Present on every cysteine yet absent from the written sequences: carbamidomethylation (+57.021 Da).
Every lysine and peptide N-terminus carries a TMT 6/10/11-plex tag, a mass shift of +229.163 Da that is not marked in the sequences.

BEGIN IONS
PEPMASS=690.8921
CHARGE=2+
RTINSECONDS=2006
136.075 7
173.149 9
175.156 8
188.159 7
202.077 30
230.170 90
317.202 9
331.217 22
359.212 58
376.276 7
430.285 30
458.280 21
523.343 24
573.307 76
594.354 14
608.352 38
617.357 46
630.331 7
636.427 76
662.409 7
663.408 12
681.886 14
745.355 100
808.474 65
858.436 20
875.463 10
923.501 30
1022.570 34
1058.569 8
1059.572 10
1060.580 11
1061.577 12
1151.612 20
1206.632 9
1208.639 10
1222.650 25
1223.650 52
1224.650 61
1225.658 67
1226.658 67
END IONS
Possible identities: {"EVN(+0.98)GDLKF": "very high, 99%"}
Mods: deamidation on N3
Monoisotopic mass: 1379.7702 Da
Mass error: -0.4 ppm
Explained intensity: 58%
Backbone bonds with an ion: 7 of 7
Order not shown by the fragments: none
Fragment ions:
whole tag	230.170
a1	331.217
b1	359.212
a2	430.285
b2	458.280
y2	523.343
b3	573.307
b7²⁺	608.352
b4	630.331
y3	636.427
parent-H2O²⁺	681.886
b5	745.355
y5	808.474
b6	858.436
y6	923.501
y7	1022.570

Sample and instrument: The sample was prepared from Chryseobacterium sp. P567. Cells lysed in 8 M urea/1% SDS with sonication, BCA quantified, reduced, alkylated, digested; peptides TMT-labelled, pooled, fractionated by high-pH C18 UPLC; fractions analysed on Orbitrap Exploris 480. Recorded for this sample: strain: WX1; material: cells; time: 24 h; medium: doxycycline degradation medium. The proteins underwent trypsin digestion. Tandem mass spectra were obtained on Orbitrap Exploris 480 by means of HCD fragmentation.